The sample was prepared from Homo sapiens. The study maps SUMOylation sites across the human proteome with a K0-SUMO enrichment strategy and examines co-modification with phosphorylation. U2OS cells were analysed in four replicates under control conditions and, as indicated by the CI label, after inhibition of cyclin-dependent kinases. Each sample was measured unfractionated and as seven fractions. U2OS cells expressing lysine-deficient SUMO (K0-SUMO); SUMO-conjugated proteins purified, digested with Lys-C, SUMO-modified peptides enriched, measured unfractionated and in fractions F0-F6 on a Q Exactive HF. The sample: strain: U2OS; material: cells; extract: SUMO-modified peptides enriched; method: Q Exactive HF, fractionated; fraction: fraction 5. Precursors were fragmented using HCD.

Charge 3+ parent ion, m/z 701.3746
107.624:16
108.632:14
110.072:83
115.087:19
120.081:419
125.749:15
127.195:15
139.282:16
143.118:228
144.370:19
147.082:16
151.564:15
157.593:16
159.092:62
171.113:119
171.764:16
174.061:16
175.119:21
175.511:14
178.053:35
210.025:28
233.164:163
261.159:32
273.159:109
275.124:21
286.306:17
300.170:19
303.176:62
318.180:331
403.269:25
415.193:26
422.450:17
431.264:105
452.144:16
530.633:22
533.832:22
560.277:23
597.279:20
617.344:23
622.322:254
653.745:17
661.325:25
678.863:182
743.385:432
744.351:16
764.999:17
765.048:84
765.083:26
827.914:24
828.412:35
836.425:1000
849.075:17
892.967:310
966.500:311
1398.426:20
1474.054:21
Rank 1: GIFLWEIPRESLTQEQR, 99%
Modifications: none | Formula: C95H148N26O28 | Mass error: +3.0 ppm | Intensity explained: 84% | Protein: Zinc finger protein 189 (ZNF189, O75820) | Precursor neutral mass: 2101.102 Da | Order not shown by the fragments: G1-I2, P8-L12, Q14-E15
Fragment matches:
107.624:16 <none>
108.632:14 <none>
110.072:83 <none>
115.087:19 <none>
120.081:419 <F immonium>
125.749:15 <none>
127.195:15 <none>
139.282:16 <none>
143.118:228 <a2>
144.370:19 <none>
147.082:16 <none>
151.564:15 <none>
157.593:16 <none>
159.092:62 <W immonium>
171.113:119 <b2>
171.764:16 <none>
174.061:16 <none>
175.119:21 <y1>
175.511:14 <none>
178.053:35 <none>
210.025:28 <none>
233.164:163 <internal IF-CO>
261.159:32 <internal IF>
273.159:109 <none>
275.124:21 <none>
286.306:17 <none>
300.170:19 <b3-H2O>
303.176:62 <y2>
318.180:331 <b3>
403.269:25 <a4>
415.193:26 <y3-NH3>
422.450:17 <none>
431.264:105 <b4>
452.144:16 <none>
530.633:22 <none>
533.832:22 <none>
560.277:23 <y4>
597.279:20 <none>
617.344:23 <b5>
622.322:254 <y10(2+)>
653.745:17 <none>
661.325:25 <y5>
678.863:182 <y11(2+)>
743.385:432 <y12(2+)>
744.351:16 <none>
764.999:17 <none>
765.048:84 <none>
765.083:26 <none>
827.914:24 <y13-NH3(2+)>
828.412:35 <y13-NH3(2+)+i>
836.425:1000 <y13(2+)>
849.075:17 <none>
892.967:310 <y14(2+)>
966.500:311 <y15(2+)>
1398.426:20 <none>
1474.054:21 <none>